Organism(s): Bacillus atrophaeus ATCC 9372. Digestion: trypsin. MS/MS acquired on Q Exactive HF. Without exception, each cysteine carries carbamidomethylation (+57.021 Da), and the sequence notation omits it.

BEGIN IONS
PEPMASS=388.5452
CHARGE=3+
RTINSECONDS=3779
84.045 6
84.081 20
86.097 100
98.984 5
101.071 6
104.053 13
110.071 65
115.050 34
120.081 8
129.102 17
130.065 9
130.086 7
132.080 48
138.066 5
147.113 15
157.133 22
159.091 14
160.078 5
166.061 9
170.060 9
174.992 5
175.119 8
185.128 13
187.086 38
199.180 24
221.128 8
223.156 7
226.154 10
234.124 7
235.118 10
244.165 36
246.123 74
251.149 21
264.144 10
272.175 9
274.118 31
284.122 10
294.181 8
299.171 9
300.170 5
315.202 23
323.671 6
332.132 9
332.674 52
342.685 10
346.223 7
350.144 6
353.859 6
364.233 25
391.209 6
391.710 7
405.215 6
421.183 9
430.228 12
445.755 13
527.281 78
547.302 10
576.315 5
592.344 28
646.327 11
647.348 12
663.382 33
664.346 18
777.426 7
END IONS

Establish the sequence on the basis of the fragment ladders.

Precursor m/z = 388.5452, charge = 3+, neutral mass = 1162.614 Da.

y series, reading in from the C-terminus, initial value water plus a proton (19.018):
y1 147.113: +128.095 = K
y2 244.165: +97.052 = P
y3 315.202: +71.037 = A
y4 430.228: +115.026 = D
y5 527.281: +97.053 = P
y6 664.346: +137.065 = H
y7 777.426: +113.080 = L/I
Taking the last y ion from MH+ leaves 386.20 = an unread stretch

Sequence with mass gaps: [386.20]LHPDAPK. L = Leu or Ile.

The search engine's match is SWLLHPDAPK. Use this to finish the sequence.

Gap 386.20 -> SWL (386.195)
Calculated mass 1162.613 Da; observed 1162.614 Da.

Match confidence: 99%
Annotated peaks: 84.081 (immonium K-NH3), 86.097 (immonium L/I), 110.071 (immonium H), 129.102 (y1-H2O), 130.086 (y1-NH3), 147.113 (y1), 159.091 (immonium W), 223.156 (int LH-CO), 226.154 (y2-H2O), 235.118 (int HP), 244.165 (y2), 246.123 (a2), 251.149 (int LH), 264.144 (y5^2), 272.175 (int WL-CO), 274.118 (b2), 284.122 (int PDA), 300.170 (int WL), 315.202 (y3), 323.671 (y6-H2O^2), 332.674 (y6^2), 350.144 (int HPD), 364.233 (int LLH), 421.183 (int HPDA), 430.228 (y4), 445.755 (y8^2), 527.281 (y5), 646.327 (y6-H2O), 664.346 (y6), 777.426 (y7)